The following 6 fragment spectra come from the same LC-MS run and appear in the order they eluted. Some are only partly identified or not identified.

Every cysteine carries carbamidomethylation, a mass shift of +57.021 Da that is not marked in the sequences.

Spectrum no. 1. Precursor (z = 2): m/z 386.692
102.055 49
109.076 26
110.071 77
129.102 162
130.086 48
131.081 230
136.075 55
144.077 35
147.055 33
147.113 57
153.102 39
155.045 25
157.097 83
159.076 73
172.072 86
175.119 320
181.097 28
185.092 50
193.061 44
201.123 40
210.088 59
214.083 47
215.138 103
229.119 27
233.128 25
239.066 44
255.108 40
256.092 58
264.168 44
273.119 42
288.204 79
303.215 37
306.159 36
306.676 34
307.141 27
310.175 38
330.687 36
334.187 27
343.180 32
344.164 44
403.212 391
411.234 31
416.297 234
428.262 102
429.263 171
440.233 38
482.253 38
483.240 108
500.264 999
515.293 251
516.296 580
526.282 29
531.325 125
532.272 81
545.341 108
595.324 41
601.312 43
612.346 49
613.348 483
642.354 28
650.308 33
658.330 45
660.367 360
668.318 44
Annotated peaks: 175.119 is y(1), 306.159 is y(2), 403.212 is y(3), 500.264 is y(4), 601.312 is y(5), 658.330 is y(6), 172.072 is b(2), 273.119 is b(3), 482.253 is y(4)-H2O, 483.240 is y(4)-NH3, 155.045 is b(2)-NH3, 255.108 is b(3)-H2O, 256.092 is b(3)-NH3, 144.077 is a(2)
Putative peptide: NGTPPMR
Certainty: near certain, 99%
Modifications: none
Share of listed intensity explained: 33%
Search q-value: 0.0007

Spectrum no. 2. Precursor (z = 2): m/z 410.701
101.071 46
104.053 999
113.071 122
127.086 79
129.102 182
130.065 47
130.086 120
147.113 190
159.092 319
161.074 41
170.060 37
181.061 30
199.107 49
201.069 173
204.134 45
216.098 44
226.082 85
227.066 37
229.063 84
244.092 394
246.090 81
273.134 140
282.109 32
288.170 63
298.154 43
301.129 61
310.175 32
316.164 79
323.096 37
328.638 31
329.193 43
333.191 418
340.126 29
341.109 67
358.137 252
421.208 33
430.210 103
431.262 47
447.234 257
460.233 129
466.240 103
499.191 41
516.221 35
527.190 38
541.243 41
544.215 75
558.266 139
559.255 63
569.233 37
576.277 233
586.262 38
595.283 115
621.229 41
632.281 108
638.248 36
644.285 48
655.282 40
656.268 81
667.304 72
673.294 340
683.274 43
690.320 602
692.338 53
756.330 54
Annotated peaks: 466.240 is y(4), 595.283 is y(5), 692.338 is y(6), 559.255 is b(6), 541.243 is b(6)-H2O, 101.071 is a(2)
Putative peptide: GAPEGFSR
Certainty: very likely, 90%
Modifications: none
Share of listed intensity explained: 6%
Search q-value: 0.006

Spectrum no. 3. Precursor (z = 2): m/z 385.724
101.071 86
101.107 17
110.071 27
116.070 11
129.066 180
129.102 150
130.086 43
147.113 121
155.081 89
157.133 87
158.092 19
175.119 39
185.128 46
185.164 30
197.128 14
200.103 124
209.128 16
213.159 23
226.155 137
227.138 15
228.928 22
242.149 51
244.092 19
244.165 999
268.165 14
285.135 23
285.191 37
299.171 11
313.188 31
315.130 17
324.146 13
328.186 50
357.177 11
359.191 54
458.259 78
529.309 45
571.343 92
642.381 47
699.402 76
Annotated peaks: 147.113 is y(1), 244.165 is y(2), 359.191 is y(3), 458.259 is y(4), 571.343 is y(5), 642.381 is y(6), 699.402 is y(7), 129.066 is b(2), 200.103 is b(3), 313.188 is b(4), 129.102 is y(1)-H2O, 130.086 is y(1)-NH3, 226.155 is y(2)-H2O, 227.138 is y(2)-NH3, 101.071 is a(2), 285.191 is a(4), 157.133 is internal-AL-CO, 185.128 is internal-AL, 185.164 is internal-LV-CO, 213.159 is internal-LV, 242.149 is internal-GAL, 328.186 is internal-LVD, 101.107 is imm(K)
Putative peptide: AGALVDPK
Certainty: near certain, 99%
Modifications: none
Share of listed intensity explained: 87%
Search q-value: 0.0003

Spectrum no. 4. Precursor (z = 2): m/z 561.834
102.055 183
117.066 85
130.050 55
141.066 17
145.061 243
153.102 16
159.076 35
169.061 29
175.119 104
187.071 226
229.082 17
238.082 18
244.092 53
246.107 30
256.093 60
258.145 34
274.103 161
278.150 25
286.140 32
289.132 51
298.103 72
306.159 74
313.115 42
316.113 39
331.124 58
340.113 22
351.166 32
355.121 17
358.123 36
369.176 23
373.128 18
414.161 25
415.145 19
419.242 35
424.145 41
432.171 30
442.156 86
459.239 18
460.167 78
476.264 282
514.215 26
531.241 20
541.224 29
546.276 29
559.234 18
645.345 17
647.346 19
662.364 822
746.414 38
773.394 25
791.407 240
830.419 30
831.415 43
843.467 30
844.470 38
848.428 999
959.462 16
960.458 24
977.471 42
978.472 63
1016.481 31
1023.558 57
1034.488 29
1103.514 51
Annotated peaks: 153.102 is b(2)-H2O
Putative peptide: LGNSVLHLAAK
Certainty: toss-up, 60%
Alternative assignments: other (toss-up, 40%)

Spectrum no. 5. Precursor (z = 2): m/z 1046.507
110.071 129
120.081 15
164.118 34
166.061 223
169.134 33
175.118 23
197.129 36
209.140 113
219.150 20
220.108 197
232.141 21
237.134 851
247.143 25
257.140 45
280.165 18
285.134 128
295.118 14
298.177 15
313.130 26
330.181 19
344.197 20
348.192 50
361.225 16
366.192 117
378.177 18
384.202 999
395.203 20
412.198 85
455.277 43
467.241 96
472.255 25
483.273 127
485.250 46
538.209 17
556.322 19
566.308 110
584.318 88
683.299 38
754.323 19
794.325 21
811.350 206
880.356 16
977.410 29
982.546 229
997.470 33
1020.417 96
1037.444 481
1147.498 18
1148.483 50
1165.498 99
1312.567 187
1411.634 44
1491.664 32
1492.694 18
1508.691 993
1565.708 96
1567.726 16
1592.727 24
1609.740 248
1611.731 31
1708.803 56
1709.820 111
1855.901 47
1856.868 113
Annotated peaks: 175.118 is y(1), 232.141 is y(2), 395.203 is y(3), 683.299 is y(6), 754.323 is y(7), 811.350 is y(8), 1037.444 is y(10), 1165.498 is y(11), 1312.567 is y(12), 1411.634 is y(13), 1508.691 is y(14), 1609.740 is y(15), 1708.803 is y(16), 1855.901 is y(17), 237.134 is b(2), 384.202 is b(3), 483.273 is b(4), 584.318 is b(5), 378.177 is y(3)-NH3, 538.209 is y(4)-NH3, 794.325 is y(8)-NH3, 1020.417 is y(10)-NH3, 1147.498 is y(11)-H2O, 1148.483 is y(11)-NH3, 1491.664 is y(14)-NH3, 1592.727 is y(15)-NH3, 366.192 is b(3)-H2O, 566.308 is b(5)-H2O, 209.140 is a(2), 455.277 is a(4), 556.322 is a(5), 169.134 is internal-PV-CO, 197.129 is internal-PV, 219.150 is internal-FV-CO, 247.143 is internal-FV, 257.140 is internal-HF-CO, 280.165 is internal-VTP-H2O, 285.134 is internal-HF, 298.177 is internal-VTP, 330.181 is internal-FVT-H2O, 344.197 is internal-PVF, 348.192 is internal-FVT, 472.255 is internal-PVFQ, 485.250 is internal-HFVT, 110.071 is imm(H), 120.081 is imm(F), 1709.820 is y(16) 13C
Putative peptide: VHFVTPVFQPEGAGACYGR
Certainty: near certain, 99%
Modifications: only the fixed ones
Share of listed intensity explained: 82%
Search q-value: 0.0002

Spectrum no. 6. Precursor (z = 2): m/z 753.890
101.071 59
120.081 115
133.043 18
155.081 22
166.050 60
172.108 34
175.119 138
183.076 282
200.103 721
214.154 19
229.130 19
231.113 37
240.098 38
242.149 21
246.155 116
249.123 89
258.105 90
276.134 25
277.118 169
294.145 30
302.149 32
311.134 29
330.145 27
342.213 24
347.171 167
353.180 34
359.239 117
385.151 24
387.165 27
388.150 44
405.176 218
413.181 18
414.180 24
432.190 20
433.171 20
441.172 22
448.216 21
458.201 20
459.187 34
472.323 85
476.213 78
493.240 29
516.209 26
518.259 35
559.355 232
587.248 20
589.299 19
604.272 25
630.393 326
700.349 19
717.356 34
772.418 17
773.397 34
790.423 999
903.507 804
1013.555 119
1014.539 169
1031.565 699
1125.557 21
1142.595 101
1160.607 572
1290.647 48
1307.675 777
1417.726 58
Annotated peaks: 175.119 is y(1), 246.155 is y(2), 359.239 is y(3), 472.323 is y(4), 559.355 is y(5), 630.393 is y(6), 790.423 is y(7), 903.507 is y(8), 1031.565 is y(9), 1160.607 is y(10), 1307.675 is y(11), 200.103 is b(2), 347.171 is b(3), 476.213 is b(4), 604.272 is b(5), 717.356 is b(6), 229.130 is y(2)-NH3, 342.213 is y(3)-NH3, 772.418 is y(7)-H2O, 773.397 is y(7)-NH3, 1013.555 is y(9)-H2O, 1014.539 is y(9)-NH3, 1142.595 is y(10)-H2O, 1290.647 is y(11)-NH3, 1417.726 is y(12)-H2O, 183.076 is b(2)-NH3, 330.145 is b(3)-NH3, 458.201 is b(4)-H2O, 459.187 is b(4)-NH3, 587.248 is b(5)-NH3, 172.108 is a(2), 448.216 is a(4), 214.154 is internal-QL-CO, 242.149 is internal-QL, 249.123 is internal-FE-CO, 276.134 is internal-QF, 277.118 is internal-FE, 387.165 is internal-QFE-H2O, 405.176 is internal-QFE, 432.190 is internal-LCAS, 518.259 is internal-FEQL, 101.071 is imm(Q), 120.081 is imm(F), 133.043 is imm(C(cam))
Putative peptide: AQFEQLCASLLAR
Certainty: near certain, 99%
Modifications: only the fixed ones
Share of listed intensity explained: 92%
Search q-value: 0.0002

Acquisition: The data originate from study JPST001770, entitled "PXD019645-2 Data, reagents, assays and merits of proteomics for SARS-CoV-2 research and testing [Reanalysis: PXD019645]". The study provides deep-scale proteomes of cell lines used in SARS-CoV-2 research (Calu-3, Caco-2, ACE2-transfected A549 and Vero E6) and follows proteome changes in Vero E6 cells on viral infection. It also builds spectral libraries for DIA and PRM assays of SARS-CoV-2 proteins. Digestion: trypsin. What were the spectra measured on? Orbitrap Fusion Lumos.